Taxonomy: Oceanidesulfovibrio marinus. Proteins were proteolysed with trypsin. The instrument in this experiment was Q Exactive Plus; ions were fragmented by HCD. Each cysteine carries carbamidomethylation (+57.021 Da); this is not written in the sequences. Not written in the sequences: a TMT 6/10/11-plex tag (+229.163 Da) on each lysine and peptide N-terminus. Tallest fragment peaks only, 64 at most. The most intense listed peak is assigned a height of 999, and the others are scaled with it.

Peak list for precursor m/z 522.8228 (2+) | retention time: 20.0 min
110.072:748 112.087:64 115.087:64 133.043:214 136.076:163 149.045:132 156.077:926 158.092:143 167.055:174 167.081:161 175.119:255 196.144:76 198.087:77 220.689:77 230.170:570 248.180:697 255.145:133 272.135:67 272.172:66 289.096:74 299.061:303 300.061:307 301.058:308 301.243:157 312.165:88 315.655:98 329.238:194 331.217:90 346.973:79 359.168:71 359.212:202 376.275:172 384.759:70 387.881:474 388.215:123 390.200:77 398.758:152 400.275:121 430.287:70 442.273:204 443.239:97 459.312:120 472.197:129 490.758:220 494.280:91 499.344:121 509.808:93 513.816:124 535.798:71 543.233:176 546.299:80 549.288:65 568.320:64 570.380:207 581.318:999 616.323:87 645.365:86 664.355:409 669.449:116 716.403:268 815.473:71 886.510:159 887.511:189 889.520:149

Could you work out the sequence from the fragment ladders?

With m/z 522.8228 and charge 2+, the precursor has a neutral mass of 1043.631 Da.

The y ladder begins at 19.018 (water plus a proton) and is read from the C-terminus:
y1 175.119: +156.101 = R
y? 546.299: +371.180 = an unread stretch
y? 645.365: +99.066 = V
y? 716.403: +71.038 = A
What remains between the final y ion and the whole peptide (MH+)? 328.24 = V with the terminal +229.16

b series read N-terminus first; origin at a proton (1.007):
b1 329.238: +328.231 = V with the terminal +229.16
b2 400.275: +71.037 = A
b3 499.344: +99.069 = V
b4 570.380: +71.036 = A
b5 669.449: +99.069 = V

Joining the ladders at b 669.449 and y 175.119: 201.08 = a mass that would fit N + S

Reading, N- to C-terminus: VAVAV<201.08>R (unresolved stretches are given as masses).

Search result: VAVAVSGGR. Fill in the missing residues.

201.08: SGG, 201.075 by calculation
The peptide's calculated mass is 1043.629 Da.

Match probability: 99%
Fragment assignments: y1+ at 175.12, y6+ at 546.30, y7+ at 645.37, y8+ at 716.40, b1+ at 329.24, b2+ at 400.28, b3+ at 499.34, b4+ at 570.38, b5+ at 669.45, y1-NH3+ at 158.09, y3-NH3+ at 272.14, y4-NH3+ at 359.17, a1+ at 301.24, p-H2O++ at 513.82, immonium R-NH3 at 112.09, tag ion at 230.17